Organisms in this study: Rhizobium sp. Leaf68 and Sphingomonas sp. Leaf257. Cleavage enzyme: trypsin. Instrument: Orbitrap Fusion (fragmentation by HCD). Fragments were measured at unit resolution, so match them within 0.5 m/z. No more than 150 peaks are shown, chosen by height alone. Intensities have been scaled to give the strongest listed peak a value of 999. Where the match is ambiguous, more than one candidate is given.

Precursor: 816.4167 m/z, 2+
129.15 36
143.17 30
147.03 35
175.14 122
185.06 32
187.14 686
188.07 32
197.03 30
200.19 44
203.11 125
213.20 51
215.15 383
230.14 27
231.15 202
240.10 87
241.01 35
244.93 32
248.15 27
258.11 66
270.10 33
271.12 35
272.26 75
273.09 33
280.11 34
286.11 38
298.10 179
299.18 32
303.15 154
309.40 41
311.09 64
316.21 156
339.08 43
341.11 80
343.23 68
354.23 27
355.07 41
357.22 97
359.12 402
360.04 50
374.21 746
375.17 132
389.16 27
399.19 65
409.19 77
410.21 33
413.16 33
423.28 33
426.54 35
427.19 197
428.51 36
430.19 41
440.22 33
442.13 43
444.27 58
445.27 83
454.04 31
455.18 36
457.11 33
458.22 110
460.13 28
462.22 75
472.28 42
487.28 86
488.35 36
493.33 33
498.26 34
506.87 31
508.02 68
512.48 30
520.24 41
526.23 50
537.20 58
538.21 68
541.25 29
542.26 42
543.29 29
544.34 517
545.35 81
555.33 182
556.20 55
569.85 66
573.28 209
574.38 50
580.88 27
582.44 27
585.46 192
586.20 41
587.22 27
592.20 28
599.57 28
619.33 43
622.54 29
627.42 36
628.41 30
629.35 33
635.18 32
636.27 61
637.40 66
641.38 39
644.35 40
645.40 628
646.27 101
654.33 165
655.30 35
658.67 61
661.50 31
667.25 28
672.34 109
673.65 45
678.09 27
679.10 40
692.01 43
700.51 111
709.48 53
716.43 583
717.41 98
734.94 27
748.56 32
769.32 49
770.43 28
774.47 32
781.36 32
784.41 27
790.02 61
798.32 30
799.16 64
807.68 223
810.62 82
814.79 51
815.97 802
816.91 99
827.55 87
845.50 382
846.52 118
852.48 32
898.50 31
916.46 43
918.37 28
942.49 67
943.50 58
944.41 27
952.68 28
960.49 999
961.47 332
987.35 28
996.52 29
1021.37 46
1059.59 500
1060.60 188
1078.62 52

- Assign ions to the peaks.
  y1 at 175.14; y2 at 303.15; y3 at 374.21; y4 at 487.28; y5 at 544.34; y6 at 645.40; y7 at 716.43; y7²⁺ at 359.12; y8 at 845.50; y9 at 960.49; y10 at 1059.59; b2 at 215.15; b3 at 316.21; b4 at 445.27; b5 at 573.28; b6 at 672.34; b8 at 916.46; y3-NH3 at 357.22; y6-H2O at 627.42; y8-H2O at 827.55; y9-H2O at 942.49; y11-H2O²⁺ at 585.46; y13-H2O²⁺ at 700.51; b3-H2O at 298.10; b4-H2O at 427.19; b5-H2O at 555.33; b6-H2O at 654.33; a2 at 187.14; a6 at 644.35; precursor-H2O²⁺ at 807.68; y3 M+1 at 375.17; y4 M+1 at 488.35; b5 M+1 at 574.38; y6 M+1 at 646.27; y7 M+1 at 717.41; y8 M+1 at 846.52; y9 M+1 at 961.47; y10 M+1 at 1060.60

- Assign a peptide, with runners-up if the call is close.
  1) TLTEQVDEATGIAQR (confident, 99%)